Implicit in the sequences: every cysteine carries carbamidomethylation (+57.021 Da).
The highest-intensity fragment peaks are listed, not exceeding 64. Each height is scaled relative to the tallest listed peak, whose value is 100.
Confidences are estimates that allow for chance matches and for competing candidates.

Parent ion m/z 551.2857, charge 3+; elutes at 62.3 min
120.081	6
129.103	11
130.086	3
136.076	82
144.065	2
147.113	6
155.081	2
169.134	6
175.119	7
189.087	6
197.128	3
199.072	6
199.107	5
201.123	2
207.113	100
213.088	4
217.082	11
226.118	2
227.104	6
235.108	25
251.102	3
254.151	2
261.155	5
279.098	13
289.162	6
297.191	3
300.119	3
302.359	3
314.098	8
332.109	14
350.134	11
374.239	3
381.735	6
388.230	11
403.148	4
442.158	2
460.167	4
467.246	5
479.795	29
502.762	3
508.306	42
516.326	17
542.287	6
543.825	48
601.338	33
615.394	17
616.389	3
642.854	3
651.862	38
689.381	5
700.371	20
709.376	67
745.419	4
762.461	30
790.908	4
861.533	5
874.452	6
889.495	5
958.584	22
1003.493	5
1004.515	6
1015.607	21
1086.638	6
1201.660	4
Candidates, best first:
1. AYDTDAGPVFVKVNR: 0.99
Chemical formula: C74H114N20O23
Calculated mass: 1650.8366 Da
Error: -0.8 ppm
Explained intensity: 87%
Bonds covered: 14 of 14
Species: Homo sapiens
Order not fixed by the main ion series: none
Fragment annotation:
120.081	6 "immonium F"
129.103	11 "?"
130.086	3 "?"
136.076	82 "immonium Y"
144.065	2 "?"
147.113	6 "?"
155.081	2 "GP internal"
169.134	6 "PV-CO internal"
175.119	7 "y1"
189.087	6 "DT-CO internal"
197.128	3 "PV internal"
199.072	6 "DT-H2O internal"
199.107	5 "?"
201.123	2 "?"
207.113	100 "a2"
213.088	4 "?"
217.082	11 "DT internal"
226.118	2 "AGP internal"
227.104	6 "?"
235.108	25 "b2"
251.102	3 "YD-CO internal"
254.151	2 "GPV internal"
261.155	5 "?"
279.098	13 "YD internal"
289.162	6 "y2"
297.191	3 "?"
300.119	3 "?"
302.359	3 "?"
314.098	8 "DTD-H2O internal"
332.109	14 "DTD internal"
350.134	11 "b3"
374.239	3 "?"
381.735	6 "y6++"
388.230	11 "y3"
403.148	4 "DTDA internal"
442.158	2 "?"
460.167	4 "?"
467.246	5 "?"
479.795	29 "y8++"
502.762	3 "?"
508.306	42 "y9++"
516.326	17 "y4"
542.287	6 "?"
543.825	48 "y10++"
601.338	33 "y11++"
615.394	17 "y5"
616.389	3 "?"
642.854	3 "y12-H2O++"
651.862	38 "y12++"
689.381	5 "?"
700.371	20 "y13-H2O++"
709.376	67 "y13++"
745.419	4 "?"
762.461	30 "y6"
790.908	4 "y14++"
861.533	5 "y7"
874.452	6 "?"
889.495	5 "?"
958.584	22 "y8"
1003.493	5 "?"
1004.515	6 "?"
1015.607	21 "y9"
1086.638	6 "y10"
1201.660	4 "y11"

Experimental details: In terms of species, the sample is from Homo sapiens. The sample: material: cultured breast cancer cells. Protease for the digest: trypsin. Peptides were fragmented with HCD.